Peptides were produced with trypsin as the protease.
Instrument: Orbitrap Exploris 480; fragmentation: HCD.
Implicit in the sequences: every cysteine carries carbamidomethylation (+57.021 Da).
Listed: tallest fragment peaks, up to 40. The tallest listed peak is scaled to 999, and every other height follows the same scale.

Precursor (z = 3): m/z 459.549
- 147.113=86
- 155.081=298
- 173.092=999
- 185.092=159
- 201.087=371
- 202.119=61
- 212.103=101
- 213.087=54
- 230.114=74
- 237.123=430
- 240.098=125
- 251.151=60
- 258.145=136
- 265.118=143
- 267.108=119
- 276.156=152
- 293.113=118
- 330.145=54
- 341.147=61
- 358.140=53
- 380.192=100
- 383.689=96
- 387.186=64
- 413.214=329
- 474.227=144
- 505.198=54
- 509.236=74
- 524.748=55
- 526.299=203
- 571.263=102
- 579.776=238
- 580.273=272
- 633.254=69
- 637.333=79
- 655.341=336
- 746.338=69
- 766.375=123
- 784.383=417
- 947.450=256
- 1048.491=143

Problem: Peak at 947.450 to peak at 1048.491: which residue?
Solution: The residue mass of threonine (T) is 101.048, which matches the gap of 101.041.

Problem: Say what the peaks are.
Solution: 147.113 y1, 276.156 y2, 413.214 y3, 526.299 y4, 655.341 y5, 784.383 y6, 947.450 y7, 474.227 y7^2+, 1048.491 y8, 524.748 y8^2+, 201.087 b2, 258.145 y2-H2O, 637.333 y5-H2O, 766.375 y6-H2O, 383.689 y6-H2O^2+, 579.776 y9-H2O^2+, 580.273 y9-NH3^2+, 173.092 a2, 202.119 internal QT-CO, 212.103 internal QT-H2O, 230.114 internal QT, 237.123 internal TY-CO, 251.151 internal LH, 265.118 internal TY, 267.108 internal HE, 293.113 internal YE, 380.192 internal ELH, 509.236 internal EELH

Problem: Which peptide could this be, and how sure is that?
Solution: AEQTYEELHEK (0.99)

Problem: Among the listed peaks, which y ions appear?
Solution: y1, y2, y3, y4, y5, y6, y7 and y8.

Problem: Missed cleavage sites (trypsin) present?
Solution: It has none.

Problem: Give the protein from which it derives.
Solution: LEA2 (RvY_18279-1, A0A1D1WA76, Ramazzottius varieornatus), residues 470 to 480.

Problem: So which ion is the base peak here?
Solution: The identity of the m/z 173.092 peak is a2: the first 2 residues (AE), charge 1+, minus CO.